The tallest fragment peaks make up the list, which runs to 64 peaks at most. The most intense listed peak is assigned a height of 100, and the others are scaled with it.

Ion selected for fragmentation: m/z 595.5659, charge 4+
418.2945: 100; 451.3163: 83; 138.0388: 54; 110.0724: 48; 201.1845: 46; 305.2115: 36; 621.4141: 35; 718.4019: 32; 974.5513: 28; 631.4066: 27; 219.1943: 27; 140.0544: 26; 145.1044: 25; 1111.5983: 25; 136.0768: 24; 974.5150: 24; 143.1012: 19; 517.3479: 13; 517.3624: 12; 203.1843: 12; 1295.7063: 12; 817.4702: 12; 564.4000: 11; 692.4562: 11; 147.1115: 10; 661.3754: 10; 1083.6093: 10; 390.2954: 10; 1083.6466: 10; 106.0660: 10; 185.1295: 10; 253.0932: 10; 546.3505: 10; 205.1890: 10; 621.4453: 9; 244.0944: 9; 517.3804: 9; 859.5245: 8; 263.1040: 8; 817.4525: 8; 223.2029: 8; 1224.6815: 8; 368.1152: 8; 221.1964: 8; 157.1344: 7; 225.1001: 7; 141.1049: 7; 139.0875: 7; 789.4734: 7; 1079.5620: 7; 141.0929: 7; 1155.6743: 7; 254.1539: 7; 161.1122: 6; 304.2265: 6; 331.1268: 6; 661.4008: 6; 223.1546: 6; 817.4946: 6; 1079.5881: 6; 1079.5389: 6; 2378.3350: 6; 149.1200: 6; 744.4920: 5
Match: [iTRAQ8plex]-IQDGVFDVSNESYGIK[iTRAQ8plex], probability 99%
Elemental formula: C92[13C]14H167N25[15N]2O34; Monoisotopic mass: 2378.2579 Da; Mass error: -9.8 ppm; Intensity explained: 36%; Bond coverage: 9 of 15
What each peak is:
418.2945: 100 b1; 451.3163: 83 y1; 138.0388: 54 ?; 110.0724: 48 ?; 201.1845: 46 ?; 305.2115: 36 tag ion; 621.4141: 35 y3; 718.4019: 32 b4; 974.5513: 28 ?; 631.4066: 27 ?; 219.1943: 27 ?; 140.0544: 26 ?; 145.1044: 25 ?; 1111.5983: 25 ?; 136.0768: 24 Y immonium; 974.5150: 24 ?; 143.1012: 19 ?; 517.3479: 13 ?; 517.3624: 12 ?; 203.1843: 12 ?; 1295.7063: 12 ?; 817.4702: 12 b5; 564.4000: 11 y2; 692.4562: 11 ?; 147.1115: 10 ?; 661.3754: 10 b3; 1083.6093: 10 ?; 390.2954: 10 a1; 1083.6466: 10 ?; 106.0660: 10 ?; 185.1295: 10 ?; 253.0932: 10 ?; 546.3505: 10 b2; 205.1890: 10 ?; 621.4453: 9 ?; 244.0944: 9 ?; 517.3804: 9 ?; 859.5245: 8 ?; 263.1040: 8 ?; 817.4525: 8 ?; 223.2029: 8 ?; 1224.6815: 8 ?; 368.1152: 8 ?; 221.1964: 8 ?; 157.1344: 7 ?; 225.1001: 7 ?; 141.1049: 7 ?; 139.0875: 7 ?; 789.4734: 7 a5; 1079.5620: 7 b7; 141.0929: 7 ?; 1155.6743: 7 ?; 254.1539: 7 ?; 161.1122: 6 ?; 304.2265: 6 ?; 331.1268: 6 int(SNE); 661.4008: 6 ?; 223.1546: 6 ?; 817.4946: 6 ?; 1079.5881: 6 ?; 1079.5389: 6 ?; 2378.3350: 6 ?; 149.1200: 6 ?; 744.4920: 5 ?

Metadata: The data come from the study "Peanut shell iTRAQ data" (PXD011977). The sample was sourced from Arachis hypogaea. Sample conditions: run type: fraction series; material: shell; extract: high-pH reversed-phase peptide fraction; itraq channels: mixed treatment conditions. Proteolytic enzyme: trypsin. What were the spectra measured on? TripleTOF 5600.